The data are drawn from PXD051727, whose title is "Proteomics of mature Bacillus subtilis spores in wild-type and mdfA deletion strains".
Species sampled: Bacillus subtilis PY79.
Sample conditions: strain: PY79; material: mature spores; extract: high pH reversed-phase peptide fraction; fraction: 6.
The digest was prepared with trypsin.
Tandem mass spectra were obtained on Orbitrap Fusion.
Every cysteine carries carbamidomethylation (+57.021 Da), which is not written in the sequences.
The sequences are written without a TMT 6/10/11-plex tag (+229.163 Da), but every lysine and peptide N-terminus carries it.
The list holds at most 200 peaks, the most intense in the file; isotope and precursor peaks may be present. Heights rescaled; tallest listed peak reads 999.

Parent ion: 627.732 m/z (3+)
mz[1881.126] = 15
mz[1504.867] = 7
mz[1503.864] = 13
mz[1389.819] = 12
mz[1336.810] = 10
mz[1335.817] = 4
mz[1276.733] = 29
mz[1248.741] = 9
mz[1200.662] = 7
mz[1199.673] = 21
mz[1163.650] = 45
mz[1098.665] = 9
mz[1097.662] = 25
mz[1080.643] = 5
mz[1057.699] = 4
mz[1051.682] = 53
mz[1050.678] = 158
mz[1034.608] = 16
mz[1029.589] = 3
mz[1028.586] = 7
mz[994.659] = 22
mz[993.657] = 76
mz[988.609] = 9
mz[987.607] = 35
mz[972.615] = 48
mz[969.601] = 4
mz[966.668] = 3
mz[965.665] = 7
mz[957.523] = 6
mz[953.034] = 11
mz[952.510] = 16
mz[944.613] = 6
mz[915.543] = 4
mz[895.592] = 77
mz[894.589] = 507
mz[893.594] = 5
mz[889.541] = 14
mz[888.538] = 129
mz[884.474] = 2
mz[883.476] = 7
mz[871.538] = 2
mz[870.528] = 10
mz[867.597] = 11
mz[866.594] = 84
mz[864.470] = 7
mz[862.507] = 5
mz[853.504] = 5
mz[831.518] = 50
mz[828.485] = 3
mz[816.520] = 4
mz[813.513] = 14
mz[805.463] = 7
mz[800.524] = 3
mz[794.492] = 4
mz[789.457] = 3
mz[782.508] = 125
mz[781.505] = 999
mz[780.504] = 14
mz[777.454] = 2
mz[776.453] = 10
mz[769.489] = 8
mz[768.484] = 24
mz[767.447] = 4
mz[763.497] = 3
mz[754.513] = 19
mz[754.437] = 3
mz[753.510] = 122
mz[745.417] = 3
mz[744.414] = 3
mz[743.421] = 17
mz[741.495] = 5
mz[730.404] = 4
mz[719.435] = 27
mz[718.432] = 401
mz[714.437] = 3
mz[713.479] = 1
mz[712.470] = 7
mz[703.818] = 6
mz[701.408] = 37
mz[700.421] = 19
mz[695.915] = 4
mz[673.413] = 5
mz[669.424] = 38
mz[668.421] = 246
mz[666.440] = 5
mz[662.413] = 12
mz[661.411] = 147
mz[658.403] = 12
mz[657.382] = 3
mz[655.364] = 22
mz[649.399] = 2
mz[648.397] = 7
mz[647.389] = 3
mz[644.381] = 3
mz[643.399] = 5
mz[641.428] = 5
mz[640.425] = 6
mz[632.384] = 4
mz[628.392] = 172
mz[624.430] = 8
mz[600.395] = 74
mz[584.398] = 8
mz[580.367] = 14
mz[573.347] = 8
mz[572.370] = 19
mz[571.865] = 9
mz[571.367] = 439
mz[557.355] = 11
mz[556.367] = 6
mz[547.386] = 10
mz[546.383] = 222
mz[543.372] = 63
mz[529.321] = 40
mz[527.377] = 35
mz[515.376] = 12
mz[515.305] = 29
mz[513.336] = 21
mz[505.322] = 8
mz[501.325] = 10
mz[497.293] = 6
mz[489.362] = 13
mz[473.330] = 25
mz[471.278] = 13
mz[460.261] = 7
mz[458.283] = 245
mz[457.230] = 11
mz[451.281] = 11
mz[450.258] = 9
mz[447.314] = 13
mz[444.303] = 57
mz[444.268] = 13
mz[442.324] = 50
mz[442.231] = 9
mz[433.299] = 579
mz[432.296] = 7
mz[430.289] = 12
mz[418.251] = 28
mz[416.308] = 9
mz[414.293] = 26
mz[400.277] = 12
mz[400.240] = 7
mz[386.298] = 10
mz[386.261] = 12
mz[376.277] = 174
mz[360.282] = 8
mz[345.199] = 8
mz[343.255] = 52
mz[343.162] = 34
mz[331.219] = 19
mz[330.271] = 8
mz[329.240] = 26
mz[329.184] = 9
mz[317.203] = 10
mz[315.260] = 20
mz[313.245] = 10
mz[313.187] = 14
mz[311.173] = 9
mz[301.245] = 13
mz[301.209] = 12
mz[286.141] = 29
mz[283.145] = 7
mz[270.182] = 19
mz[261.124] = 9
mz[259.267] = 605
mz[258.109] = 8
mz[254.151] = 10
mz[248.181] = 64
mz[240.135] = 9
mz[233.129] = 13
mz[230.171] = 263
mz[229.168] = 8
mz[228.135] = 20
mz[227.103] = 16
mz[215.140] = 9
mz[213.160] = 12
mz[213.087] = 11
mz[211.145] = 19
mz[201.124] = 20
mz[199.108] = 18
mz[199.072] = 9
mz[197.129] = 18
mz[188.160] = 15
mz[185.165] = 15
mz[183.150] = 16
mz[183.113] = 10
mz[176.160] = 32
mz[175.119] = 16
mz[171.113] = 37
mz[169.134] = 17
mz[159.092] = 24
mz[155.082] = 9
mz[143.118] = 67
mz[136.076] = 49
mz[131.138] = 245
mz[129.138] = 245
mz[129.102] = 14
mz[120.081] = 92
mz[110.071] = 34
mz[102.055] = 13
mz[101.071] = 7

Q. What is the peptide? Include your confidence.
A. LDLPLIVGIGDIGK (prob. 99%)

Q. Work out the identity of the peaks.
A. y(1) (376.277), y(2) (433.299), y(3) (546.383), y(4) (661.411), y(5) (718.432), y(6) (831.518), y(7) (888.538), y(8) (987.607), b(1) (343.255), b(2) (458.283), b(3) (571.367), b(4) (668.421), b(5) (781.505), b(6) (894.589), b(7) (993.657), b(8) (1050.678), b(11) (1335.817), y(4)-H2O (643.399), y(4)-NH3 (644.381), y(5)-H2O (700.421), y(5)-NH3 (701.408), y(6)-H2O (813.513), y(7)-H2O (870.528), y(8)-H2O (969.601), b(5)-H2O (763.497), a(1) (315.260), a(2) (430.289), a(3) (543.372), a(4) (640.425), a(5) (753.510), a(6) (866.594), a(7) (965.665), GI-CO internal (143.118), GI internal (171.113), LP-CO internal (183.150), IV-CO internal (185.165), LP internal (211.145), IV internal (213.160), GIG internal (228.135), IVG internal (270.182), IGD internal (286.141), GIGD internal (343.162), tag ion (230.171), reporter ion (129.138), reporter ion (131.138), y(3)+i (547.386), b(3)+i (572.370), a(4)+i (641.428), y(4)+i (662.413), b(4)+i (669.424), y(5)+i (719.435), a(5)+i (754.513), b(5)+i (782.508), a(6)+i (867.597), y(7)-H2O+i (871.538), y(7)+i (889.541), b(6)+i (895.592), a(7)+i (966.668), y(8)+i (988.609), b(7)+i (994.659), b(8)+i (1051.682)